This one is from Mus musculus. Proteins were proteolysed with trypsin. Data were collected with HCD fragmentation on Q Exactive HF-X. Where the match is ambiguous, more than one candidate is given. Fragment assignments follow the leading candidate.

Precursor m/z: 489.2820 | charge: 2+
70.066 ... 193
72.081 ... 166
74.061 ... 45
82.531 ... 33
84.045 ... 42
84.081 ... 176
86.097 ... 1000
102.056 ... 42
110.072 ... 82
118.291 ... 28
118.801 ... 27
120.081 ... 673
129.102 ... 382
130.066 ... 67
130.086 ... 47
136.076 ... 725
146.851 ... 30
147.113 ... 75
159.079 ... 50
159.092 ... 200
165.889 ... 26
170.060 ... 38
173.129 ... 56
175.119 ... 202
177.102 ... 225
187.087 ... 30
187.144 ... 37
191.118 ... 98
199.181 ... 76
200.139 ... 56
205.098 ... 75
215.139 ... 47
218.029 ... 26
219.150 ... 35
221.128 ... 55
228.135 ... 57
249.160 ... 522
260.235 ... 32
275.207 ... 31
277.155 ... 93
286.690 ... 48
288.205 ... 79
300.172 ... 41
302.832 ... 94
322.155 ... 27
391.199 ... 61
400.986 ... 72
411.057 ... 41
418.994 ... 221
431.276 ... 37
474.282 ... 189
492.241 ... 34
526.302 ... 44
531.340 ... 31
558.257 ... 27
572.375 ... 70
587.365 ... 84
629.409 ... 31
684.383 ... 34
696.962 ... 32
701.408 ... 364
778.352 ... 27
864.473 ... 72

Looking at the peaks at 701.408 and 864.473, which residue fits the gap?
The gap comes to 163.065. The residue that fits is tyrosine (Y), residue mass 163.063.

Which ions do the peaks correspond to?
175.119 [y1 +R], 288.205 [y2 +I], 474.282 [y3 +W], 587.365 [y4 +I], 701.408 [y5 +N], 864.473 [y6 +Y], 277.155 [b2 +LY], 391.199 [b3 +N], 684.383 [y5-NH3], 249.160 [a2], 200.139 [int(NI-CO)], 228.135 [int(NI)], 300.172 [int(IW)], 86.097 [immonium L/I], 136.076 [immonium Y], 159.092 [immonium W]

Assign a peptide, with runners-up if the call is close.
LYNIWIR
Posterior probability: 0.99

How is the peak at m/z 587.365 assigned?
At m/z 587.365: y4, corresponding to the last 4 residues (IWIR), charge 1+.

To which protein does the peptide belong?
DNA-directed RNA polymerase I subunit RPA1 (Polr1a, O35134), residues 394 to 400.